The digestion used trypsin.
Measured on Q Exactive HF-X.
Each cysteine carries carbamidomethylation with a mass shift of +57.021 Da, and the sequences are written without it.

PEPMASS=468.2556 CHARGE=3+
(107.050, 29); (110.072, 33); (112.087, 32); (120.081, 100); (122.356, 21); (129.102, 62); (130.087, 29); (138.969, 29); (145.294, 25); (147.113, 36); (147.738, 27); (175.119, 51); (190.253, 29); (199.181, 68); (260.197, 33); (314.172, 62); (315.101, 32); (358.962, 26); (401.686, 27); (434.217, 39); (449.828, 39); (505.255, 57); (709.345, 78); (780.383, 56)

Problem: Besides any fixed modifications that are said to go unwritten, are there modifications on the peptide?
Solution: None to report.

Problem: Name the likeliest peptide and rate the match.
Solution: {"IEAVPIAGFAQMR": "99%"}

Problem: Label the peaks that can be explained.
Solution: y1 at 175.12, y3 at 434.22, y4 at 505.26, y6 at 709.35, y7 at 780.38, b3 at 314.17, imm R-NH3 at 112.09, imm F at 120.08

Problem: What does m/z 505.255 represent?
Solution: m/z 505.255, ion y4, the last 4 residues (AQMR), charge 1+.

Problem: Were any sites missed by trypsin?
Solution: None present.

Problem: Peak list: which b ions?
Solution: b3.